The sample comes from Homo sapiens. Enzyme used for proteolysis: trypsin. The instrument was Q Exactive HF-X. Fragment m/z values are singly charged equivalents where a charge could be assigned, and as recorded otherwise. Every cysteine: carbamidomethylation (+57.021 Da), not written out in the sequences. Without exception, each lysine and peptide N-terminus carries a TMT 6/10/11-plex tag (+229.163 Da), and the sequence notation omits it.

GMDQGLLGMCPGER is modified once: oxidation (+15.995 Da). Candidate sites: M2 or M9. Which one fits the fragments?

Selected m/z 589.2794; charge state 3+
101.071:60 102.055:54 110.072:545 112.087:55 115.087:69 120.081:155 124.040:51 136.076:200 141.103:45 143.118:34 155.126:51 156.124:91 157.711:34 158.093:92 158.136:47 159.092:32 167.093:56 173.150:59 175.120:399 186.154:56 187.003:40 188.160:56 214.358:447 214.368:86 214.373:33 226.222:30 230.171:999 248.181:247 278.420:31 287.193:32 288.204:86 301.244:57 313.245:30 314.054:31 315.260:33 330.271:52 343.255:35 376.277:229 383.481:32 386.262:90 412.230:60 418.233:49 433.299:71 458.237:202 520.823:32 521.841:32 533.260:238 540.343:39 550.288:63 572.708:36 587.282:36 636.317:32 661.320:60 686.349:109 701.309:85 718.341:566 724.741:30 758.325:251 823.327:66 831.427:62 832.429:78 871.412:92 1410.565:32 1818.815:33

The site is M9, that is, GMDQGLLGM[Oxidation]CPGER. Fits M9, not M2: b3 at 533.260, b5 at 718.341 and b6 at 831.427.

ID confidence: secure, 99%
Marked peaks: y1 (175.120), y4 (458.237), b1 (287.193), b2 (418.233), b3 (533.260), b4 (661.320), b5 (718.341), b6 (831.427), y1-NH3 (158.093), y7-CH4SO (758.325), y8-CH4SO (871.412), b5-NH3 (701.309), imm(Q) (101.071), imm(E) (102.055), imm(R-NH3) (112.087), cleaved tag (230.171)